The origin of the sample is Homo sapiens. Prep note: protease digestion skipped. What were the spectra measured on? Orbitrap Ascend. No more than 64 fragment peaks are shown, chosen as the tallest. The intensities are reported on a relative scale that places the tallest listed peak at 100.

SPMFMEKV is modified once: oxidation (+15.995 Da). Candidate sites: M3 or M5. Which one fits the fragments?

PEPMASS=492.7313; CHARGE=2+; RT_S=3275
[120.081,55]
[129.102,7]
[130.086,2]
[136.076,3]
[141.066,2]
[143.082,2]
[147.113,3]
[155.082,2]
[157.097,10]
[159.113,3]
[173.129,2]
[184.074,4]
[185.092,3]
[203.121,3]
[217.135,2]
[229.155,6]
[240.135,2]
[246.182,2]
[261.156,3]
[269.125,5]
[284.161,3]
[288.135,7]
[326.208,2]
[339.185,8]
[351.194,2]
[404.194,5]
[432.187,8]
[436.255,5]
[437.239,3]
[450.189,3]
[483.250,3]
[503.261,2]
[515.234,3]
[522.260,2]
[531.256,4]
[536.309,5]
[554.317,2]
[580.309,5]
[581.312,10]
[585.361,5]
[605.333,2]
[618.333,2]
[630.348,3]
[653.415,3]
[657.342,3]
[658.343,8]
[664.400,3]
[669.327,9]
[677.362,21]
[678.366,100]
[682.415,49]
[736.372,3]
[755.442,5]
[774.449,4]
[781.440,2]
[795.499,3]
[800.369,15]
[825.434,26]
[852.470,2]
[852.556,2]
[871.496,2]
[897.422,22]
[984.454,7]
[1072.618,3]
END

site: M5 | peptide: SPMFM(+15.99)EKV. M5, not M3, is consistent with y4 at 522.260 and y5 at 669.327.

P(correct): 0.95
Peaks accounted for:
imm. F: 120.081
y7: 897.422
y6: 800.369
a2: 157.097
y5: 669.327
precursor: 984.454
a3: 288.135
y2-NH3: 229.155
y6-CH4SO: 736.372
b2: 185.092
y5-CH4SO: 605.333
y2: 246.182
y4: 522.260